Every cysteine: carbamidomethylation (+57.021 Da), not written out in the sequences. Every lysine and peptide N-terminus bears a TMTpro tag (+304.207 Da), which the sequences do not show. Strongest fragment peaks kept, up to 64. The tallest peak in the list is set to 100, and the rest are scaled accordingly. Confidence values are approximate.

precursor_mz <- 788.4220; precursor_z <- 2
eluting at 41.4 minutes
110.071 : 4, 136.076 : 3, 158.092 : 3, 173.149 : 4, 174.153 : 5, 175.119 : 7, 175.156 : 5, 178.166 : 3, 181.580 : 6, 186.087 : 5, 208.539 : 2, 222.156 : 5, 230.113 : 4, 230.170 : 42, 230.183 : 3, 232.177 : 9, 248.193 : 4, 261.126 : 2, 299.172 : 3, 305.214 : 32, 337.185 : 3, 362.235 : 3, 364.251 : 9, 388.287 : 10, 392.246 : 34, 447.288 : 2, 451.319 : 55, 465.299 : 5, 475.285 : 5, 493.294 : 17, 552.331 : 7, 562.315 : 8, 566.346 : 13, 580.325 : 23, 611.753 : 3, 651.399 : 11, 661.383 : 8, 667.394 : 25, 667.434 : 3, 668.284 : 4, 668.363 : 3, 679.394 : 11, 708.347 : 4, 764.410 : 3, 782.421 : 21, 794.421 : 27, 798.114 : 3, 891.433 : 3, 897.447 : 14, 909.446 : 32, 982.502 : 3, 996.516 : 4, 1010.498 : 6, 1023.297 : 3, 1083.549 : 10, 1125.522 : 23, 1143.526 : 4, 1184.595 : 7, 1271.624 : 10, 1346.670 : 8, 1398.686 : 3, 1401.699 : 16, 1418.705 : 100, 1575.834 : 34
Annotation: 305.214 [intact tag], 364.251 [a1], 392.246 [b1], 451.319 [y1], 465.299 [a2], 475.285 [b2-H2O], 493.294 [b2], 552.331 [a3], 562.315 [b3-H2O], 566.346 [y2], 580.325 [b3], 651.399 [a4], 661.383 [b4-H2O], 667.394 [y3], 679.394 [b4], 764.410 [y4-H2O], 782.421 [y4], 794.421 [b5], 891.433 [b6-H2O], 897.447 [y5], 909.446 [b6], 982.502 [a7], 996.516 [y6], 1010.498 [b7], 1083.549 [y7], 1125.522 [b8], 1184.595 [y8], 1575.834 [parent]
Interpretation: STSVDDTDK
Probability correct: 99%
Mods: only the fixed ones
Molecular formula: C53[13C]14H112N12[15N]4O26
Calculated mass: 1574.8285 Da
Precursor mass error: +0.6 ppm
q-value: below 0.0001
Species: Mus musculus
Measured neutral mass: 1574.829 Da
Residues whose order the peaks leave open: none

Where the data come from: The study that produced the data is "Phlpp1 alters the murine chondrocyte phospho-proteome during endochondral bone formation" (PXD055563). Taxon: Mus musculus. Recorded for this sample: material: chondrocytes; extract: total protein (unenriched); fraction: 05. Peptides were generated by digestion with trypsin. Note that the instrument was Orbitrap Fusion Lumos.